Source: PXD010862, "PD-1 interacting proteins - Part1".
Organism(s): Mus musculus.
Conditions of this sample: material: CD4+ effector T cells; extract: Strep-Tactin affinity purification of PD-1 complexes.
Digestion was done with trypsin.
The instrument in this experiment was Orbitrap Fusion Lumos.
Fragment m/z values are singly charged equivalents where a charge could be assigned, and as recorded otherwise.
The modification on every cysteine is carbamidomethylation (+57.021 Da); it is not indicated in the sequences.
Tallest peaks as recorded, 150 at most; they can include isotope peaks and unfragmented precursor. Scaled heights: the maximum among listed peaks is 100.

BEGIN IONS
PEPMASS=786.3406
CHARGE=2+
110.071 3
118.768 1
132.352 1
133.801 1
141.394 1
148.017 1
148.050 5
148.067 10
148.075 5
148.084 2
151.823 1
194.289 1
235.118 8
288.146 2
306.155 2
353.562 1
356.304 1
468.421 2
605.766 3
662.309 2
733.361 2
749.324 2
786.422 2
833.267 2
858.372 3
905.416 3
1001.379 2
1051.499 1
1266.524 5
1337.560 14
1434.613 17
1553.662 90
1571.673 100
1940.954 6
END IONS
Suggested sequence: HPASDSLDAVCEDR [90%]
Mods: only the fixed ones; Calculated mass: 1570.6682 Da; Mass error: -1.0 ppm; Matched intensity: 50%; Cleavages seen: 4 of 13; Source protein: Tumor necrosis factor receptor superfamily member 4 (Tnfrsf4, P47741); Location: 154-167; Observed mass: 1570.667 Da; Order not shown by the fragments: S4-D8, A9-R14
What each peak is: y6 = 749.324, y11 = 1266.524, y12 = 1337.560, y13 = 1434.613, b2 = 235.118, b3 = 306.155, b3-18 = 288.146, p = 1571.673, immonium H = 110.071